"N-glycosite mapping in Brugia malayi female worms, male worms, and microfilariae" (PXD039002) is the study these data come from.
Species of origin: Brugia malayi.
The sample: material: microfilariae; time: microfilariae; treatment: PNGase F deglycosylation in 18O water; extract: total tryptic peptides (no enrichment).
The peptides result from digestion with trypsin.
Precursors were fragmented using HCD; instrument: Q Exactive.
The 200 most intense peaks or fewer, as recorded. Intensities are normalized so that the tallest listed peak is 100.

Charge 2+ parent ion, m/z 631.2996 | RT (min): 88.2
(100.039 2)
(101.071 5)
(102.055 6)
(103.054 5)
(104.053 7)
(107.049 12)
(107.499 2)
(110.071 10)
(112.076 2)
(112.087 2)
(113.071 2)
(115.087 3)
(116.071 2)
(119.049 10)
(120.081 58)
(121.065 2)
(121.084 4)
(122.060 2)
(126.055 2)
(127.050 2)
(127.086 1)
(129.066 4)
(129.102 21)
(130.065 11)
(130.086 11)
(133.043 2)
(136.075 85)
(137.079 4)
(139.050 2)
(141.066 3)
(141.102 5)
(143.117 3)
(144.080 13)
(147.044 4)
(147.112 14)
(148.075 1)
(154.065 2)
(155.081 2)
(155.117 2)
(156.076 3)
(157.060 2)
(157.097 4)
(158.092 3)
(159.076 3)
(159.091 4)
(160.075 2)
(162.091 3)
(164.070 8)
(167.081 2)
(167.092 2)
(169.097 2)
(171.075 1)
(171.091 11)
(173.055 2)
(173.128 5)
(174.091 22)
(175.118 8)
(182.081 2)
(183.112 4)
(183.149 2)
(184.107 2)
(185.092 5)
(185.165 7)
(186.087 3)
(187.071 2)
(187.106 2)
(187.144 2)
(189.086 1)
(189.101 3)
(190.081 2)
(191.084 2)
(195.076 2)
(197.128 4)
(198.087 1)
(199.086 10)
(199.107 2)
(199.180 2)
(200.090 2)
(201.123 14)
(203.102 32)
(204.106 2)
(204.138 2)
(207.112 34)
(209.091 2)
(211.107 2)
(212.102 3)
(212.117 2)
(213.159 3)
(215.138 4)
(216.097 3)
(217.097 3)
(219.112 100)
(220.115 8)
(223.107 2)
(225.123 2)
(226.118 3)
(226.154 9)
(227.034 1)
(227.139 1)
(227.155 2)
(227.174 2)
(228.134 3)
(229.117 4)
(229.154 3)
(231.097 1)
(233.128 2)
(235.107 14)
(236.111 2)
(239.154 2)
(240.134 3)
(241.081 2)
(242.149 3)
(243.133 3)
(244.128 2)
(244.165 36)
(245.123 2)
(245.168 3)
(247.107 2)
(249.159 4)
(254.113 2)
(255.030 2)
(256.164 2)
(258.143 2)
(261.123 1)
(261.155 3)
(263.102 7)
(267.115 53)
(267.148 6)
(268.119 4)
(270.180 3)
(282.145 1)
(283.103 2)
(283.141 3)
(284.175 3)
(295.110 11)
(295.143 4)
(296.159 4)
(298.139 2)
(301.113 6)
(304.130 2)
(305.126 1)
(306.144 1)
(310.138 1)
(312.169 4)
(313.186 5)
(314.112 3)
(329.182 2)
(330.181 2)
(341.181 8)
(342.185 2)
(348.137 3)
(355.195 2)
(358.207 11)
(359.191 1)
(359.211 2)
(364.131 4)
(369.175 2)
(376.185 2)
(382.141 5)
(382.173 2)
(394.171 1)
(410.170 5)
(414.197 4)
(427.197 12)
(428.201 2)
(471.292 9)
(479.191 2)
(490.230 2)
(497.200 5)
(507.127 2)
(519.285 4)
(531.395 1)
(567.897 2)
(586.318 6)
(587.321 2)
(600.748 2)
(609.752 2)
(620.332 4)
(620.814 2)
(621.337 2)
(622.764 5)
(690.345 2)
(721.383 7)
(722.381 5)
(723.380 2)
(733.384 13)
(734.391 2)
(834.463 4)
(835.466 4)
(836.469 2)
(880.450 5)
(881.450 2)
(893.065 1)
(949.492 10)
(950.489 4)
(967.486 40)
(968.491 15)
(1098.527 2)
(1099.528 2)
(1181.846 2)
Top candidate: YMSFFDINPK (99%)
Formula: C60H84N12O16S
Calculated mass: 1260.5849 Da
Mass error: -0.2 ppm
Share of listed intensity explained: 39%
Cleavages seen: 9 of 9
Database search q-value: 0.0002
Labelled peaks: 147.112 = y1 +K; 244.165 = y2 +P; 358.207 = y3 +N; 471.292 = y4 +I; 586.318 = y5 +D; 733.384 = y6 +F; 880.450 = y7 +F; 967.486 = y8 +S; 1098.527 = y9 +M; 295.110 = b2 +YM; 382.141 = b3 +S; 129.102 = y1-H2O; 130.086 = y1-NH3; 226.154 = y2-H2O; 227.139 = y2-NH3; 341.181 = y3-NH3; 364.131 = b3-H2O; 267.115 = a2; 376.185 = internal FDI; 382.173 = internal SFF; 410.170 = internal FFD; 490.230 = internal FDIN; 497.200 = internal SFFD; 104.053 = imm(M); 120.081 = imm(F); 136.075 = imm(Y); 121.084 = imm(F) 13C; 137.079 = imm(Y) 13C; 227.155 = y2-H2O 13C; 245.168 = y2 13C; 268.119 = a2 13C; 342.185 = y3-NH3 13C; 359.211 = y3 13C; 587.321 = y5 13C; 734.391 = y6 13C; 881.450 = y7 13C; 968.491 = y8 13C; 1099.528 = y9 13C